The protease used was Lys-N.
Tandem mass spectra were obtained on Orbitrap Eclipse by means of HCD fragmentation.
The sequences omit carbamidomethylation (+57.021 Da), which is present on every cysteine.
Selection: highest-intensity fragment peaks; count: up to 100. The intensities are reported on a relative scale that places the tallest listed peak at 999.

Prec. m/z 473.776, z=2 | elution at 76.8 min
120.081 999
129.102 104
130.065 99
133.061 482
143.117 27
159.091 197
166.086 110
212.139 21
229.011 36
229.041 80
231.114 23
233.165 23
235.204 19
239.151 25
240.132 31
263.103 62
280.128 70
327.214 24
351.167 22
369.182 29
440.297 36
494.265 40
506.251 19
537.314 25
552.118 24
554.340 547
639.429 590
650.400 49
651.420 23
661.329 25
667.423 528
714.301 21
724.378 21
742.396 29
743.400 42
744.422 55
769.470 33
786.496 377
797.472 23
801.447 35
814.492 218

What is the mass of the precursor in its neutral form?
Neutral mass: 945.537 Da; formula: (m/z − 1.00728) × 2.

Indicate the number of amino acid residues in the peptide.
It has 8 residues.

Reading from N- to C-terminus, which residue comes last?
It is asparagine (N).

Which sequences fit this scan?
RIGLNLFN
Assignment confidence: 95%
Also possible: none in contention

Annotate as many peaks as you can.
immonium F = 120.081; y1 = 133.061; b4-NH3(2+) = 212.139; y2-NH3 = 263.103; y2 = 280.128; b3 = 327.214; b4 = 440.297; b5-NH3 = 537.314; b5 = 554.340; a6 = 639.429; b6-NH3 = 650.400; b6 = 667.423; a7 = 786.496; b7-NH3 = 797.472; b7 = 814.492

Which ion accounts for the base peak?
That's immonium F at m/z 120.081, in other words the immonium ion of phenylalanine.

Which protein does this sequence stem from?
IQ motif and SEC7 domain-containing protein 2 (IQSEC2, Q5JU85), residues 758 to 765; number of other genes with the same peptide: 2.